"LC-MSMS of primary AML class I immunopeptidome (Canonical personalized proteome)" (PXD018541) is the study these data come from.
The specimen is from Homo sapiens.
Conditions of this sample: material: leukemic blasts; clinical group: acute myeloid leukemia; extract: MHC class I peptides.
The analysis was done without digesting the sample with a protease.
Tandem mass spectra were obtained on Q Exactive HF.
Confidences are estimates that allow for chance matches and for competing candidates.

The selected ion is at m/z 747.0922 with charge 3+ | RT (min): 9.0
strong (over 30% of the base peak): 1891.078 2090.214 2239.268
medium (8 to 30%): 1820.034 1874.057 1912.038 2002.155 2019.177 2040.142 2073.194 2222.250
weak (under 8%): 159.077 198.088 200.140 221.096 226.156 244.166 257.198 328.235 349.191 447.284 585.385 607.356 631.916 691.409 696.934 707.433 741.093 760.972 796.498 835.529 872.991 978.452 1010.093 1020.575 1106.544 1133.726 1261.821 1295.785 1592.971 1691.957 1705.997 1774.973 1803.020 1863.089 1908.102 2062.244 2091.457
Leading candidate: AKKHNKKGLKKMQANNAKAM, almost certain
Molecular formula: C95H171N33O25S2; Precursor error: -0.8 ppm; Intensity explained: 86%; Cleavages seen: 14 of 19; Source protein: Large ribosomal subunit protein eL29 (RPL29, P47914); Protein positions: 46-65; Measured neutral mass: 2238.255 Da; Residues the ladder does not order: A1-K2, N5-K6, G8-K10, A14-N15
Assignments: 2239.268 is p; 1891.078 is b17; 2090.214 is b19; 2019.177 is b18; 1874.057 is b17-NH3; 1912.038 is y17; 2073.194 is b19-NH3; 1820.034 is b16; 2040.142 is y18; 2002.155 is b18-NH3; 200.140 is b2; 1133.726 is b10; 1863.089 is a17; 1261.821 is b11; 328.235 is b3; 257.198 is int(KK); 1774.973 is y16; 349.191 is y3; 707.433 is b6; 696.934 is b12 2+; 760.972 is b13 2+; 447.284 is b4-H2O; 978.452 is y9; 741.093 is p-H2O 3+; 835.529 is b7; 1705.997 is b15; 1106.544 is y10; 221.096 is y2; 1010.093 is b18 2+; 1020.575 is y18 2+; 1803.020 is b16-NH3